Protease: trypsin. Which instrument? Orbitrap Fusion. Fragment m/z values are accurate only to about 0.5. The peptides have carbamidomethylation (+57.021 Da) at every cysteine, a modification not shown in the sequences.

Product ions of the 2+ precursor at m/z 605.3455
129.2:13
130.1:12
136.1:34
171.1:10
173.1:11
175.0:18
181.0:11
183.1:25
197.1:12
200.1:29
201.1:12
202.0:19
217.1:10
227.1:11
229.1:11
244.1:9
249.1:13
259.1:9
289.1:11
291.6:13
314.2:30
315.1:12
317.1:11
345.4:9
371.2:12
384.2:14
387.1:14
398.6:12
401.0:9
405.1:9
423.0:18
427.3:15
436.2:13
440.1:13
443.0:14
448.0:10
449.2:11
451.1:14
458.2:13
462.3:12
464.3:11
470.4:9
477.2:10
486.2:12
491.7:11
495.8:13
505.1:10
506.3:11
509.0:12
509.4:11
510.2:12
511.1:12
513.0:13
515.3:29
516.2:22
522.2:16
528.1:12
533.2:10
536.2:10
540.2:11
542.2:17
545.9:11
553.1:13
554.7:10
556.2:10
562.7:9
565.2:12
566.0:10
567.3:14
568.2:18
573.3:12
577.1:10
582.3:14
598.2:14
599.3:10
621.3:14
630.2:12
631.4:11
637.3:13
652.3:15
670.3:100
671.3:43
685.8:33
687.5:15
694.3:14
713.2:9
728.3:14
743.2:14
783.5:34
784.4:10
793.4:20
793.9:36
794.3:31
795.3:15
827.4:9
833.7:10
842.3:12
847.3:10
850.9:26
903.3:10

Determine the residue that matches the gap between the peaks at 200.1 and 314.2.
That is a gap of 114.1, so it matches asparagine (N) (residue mass 114.0).

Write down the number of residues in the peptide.
11 residues long.

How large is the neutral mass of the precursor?
1208.676 Da, from (m/z − 1.00728) × 2.

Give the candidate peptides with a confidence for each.
AQNLLPPVETK
Chance of being right: 99%

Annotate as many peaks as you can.
573.3 (y5), 670.3 (y6), 783.5 (y7), 200.1 (b2), 314.2 (b3), 427.3 (b4), 637.3 (b6), 458.2 (y4-H2O), 183.1 (b2-NH3), 671.3 (y6+i), 784.4 (y7+i)

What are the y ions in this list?
y5, y6 and y7.

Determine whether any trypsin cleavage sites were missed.
None were missed.

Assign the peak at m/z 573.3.
m/z 573.3 represents y5, namely the last 5 residues (PVETK), charge 1+.